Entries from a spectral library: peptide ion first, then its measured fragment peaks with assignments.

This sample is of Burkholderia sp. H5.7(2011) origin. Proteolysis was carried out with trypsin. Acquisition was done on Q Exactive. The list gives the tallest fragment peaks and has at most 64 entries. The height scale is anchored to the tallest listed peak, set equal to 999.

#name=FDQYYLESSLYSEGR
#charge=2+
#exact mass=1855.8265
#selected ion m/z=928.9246
129.102  93
136.076  271 = immonium Y
175.119  89 = y1
232.140  88 = y2
244.093  66 = int. DQ
263.103  181 = b2
292.129  59 = int. QY
303.670  296
391.161  469 = b3
448.216  177 = y4
509.207  65
526.234  62 = a4
554.223  222 = b4
611.276  261 = y5
724.357  84 = y6
811.390  232 = y7
876.504  277
898.428  563 = y8
1009.443  86
1027.470  801 = y9
1028.460  243
1140.557  999 = y10
1303.620  702 = y11
1304.603  277
1466.685  334 = y12
$$$$
Assignment confidence: firm, 99%

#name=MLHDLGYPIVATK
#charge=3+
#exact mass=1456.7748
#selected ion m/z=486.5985
104.053  29 = immonium M
110.071  214 = immonium H
119.049  35
120.081  177
129.102  145 = y1-H2O
130.086  110 = y1-NH3
136.075  999 = immonium Y
143.117  25 = int. LG-CO
147.112  180 = y1
157.133  125
171.112  72 = int. LG
175.118  75
183.149  399 = int. PI-CO
185.127  39
185.165  28 = int. IV-CO
197.128  24
201.123  26 = y4-NH3 2+
211.143  242 = int. PI
213.158  28 = int. IV
217.134  100 = a2
223.155  22
248.160  198 = y2
253.092  164 = int. HD
296.163  26
301.186  33 = y3-H2O
303.656  90
308.631  22
310.211  114 = int. PIV
314.704  416 = y6 2+
319.197  236 = y3
344.203  35
365.175  26
366.176  114 = int. LHD
381.249  81 = int. PIVA
382.189  81 = b3
382.245  28
400.252  26 = y4-H2O
401.696  104
402.199  114
418.264  475 = y4
423.191  56
445.247  22
482.299  24 = int. PIVAT
497.215  83 = b4
531.350  198 = y5
536.291  32
554.237  26
564.276  37
582.303  28 = a5
610.295  32 = b5
615.258  93
628.401  453 = y6
630.400  26
639.327  39 = a6
667.321  305 = b6
687.401  117
717.301  23
718.305  25
729.354  108
788.456  88
802.391  37 = a7
830.382  154 = b7
859.501  41
876.418  121
$$$$
Assignment confidence: firm, 99%

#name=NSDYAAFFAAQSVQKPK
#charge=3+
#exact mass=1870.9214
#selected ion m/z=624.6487
129.066  247
129.102  730 = y1-H2O
130.086  615 = y1-NH3
136.076  999 = immonium Y
147.113  373 = y1
157.061  458
157.097  228
173.129  486
174.087  723 = a2
175.107  227
175.122  262
185.056  218 = b2-NH3
187.108  696
201.123  263
202.082  846 = b2
203.102  243
219.112  241
230.129  242
231.112  244
240.134  271
243.133  218
244.165  706 = y2
248.139  431
251.102  229
276.134  284
279.097  235
290.150  248 = int. AAF
306.145  231 = int. YAA
317.109  288 = b3
318.130  246
350.135  396 = int. DYA
366.182  239 = int. AFF
372.194  290
372.259  340 = y3
421.173  230 = int. DYAA
429.214  280
547.349  255
552.316  306 = y10 2+
590.286  362
602.326  377
602.822  894
615.336  338
615.836  893
626.364  263
631.344  377
661.367  499 = y12 2+
686.423  614 = y6
696.884  633 = y13 2+
701.393  253
703.374  715
712.384  274
778.916  221
797.459  246 = y7-NH3
814.478  465 = y7
859.462  836
885.516  857 = y8
946.515  375
956.552  824 = y9
972.552  556
1029.550  270
1103.621  683 = y10
1210.718  309
1250.698  272 = y11
1251.697  279 = y11 isotope
$$$$
Assignment confidence: firm, 99%